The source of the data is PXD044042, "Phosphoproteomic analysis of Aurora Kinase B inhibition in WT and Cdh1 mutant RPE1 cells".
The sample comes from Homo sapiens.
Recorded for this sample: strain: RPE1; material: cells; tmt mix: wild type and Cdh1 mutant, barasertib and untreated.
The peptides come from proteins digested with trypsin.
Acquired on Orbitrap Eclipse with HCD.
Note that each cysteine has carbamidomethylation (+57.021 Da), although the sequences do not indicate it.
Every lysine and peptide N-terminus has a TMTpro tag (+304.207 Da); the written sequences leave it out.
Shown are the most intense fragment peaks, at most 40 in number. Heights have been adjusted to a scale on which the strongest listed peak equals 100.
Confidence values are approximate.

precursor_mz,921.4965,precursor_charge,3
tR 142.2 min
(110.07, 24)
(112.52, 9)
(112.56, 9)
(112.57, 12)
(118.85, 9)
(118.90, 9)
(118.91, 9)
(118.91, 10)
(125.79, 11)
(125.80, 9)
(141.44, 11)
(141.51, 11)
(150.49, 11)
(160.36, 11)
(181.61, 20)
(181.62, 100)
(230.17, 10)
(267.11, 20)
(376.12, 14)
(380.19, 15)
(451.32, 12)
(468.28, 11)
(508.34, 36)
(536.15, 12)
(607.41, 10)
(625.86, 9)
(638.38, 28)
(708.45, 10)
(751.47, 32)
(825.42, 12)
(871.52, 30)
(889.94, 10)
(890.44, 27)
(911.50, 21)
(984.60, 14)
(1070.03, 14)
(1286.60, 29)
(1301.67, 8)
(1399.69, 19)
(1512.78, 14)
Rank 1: YGIICMEDLIHEIYTVGK (confident, 99%)
Mods: only the fixed ones
Chemical formula: C113[13C]14H202N24[15N]4O35S2
Calculated monoisotopic mass: 2761.4680 Da
Precursor mass error: -0.1 ppm
Share of listed intensity explained: 55%
Protein: Large ribosomal subunit protein uL30 (RPL7, P18124)
Taxon: Homo sapiens
Measured neutral mass: 2761.468 Da
Residues the ladder does not order: G2-I3, M6-D8
Explained peaks: 508.34 (y2) | 751.47 (b4) | 871.52 (y5) | 1286.60 (b8) | 638.38 (b3) | 110.07 (H immonium) | 911.50 (b5) | 267.11 (internal-HE) | 1399.69 (b9) | 380.19 (internal-IHE) | 984.60 (y6) | 1512.78 (b10) | 376.12 (internal-MED) | 451.32 (y1) | 536.15 (internal-CMED) | 825.42 (b11(2+)) | 468.28 (b1) | 607.41 (y3) | 889.94 (b12(2+)) | 708.45 (y4) | 625.86 (y8(2+))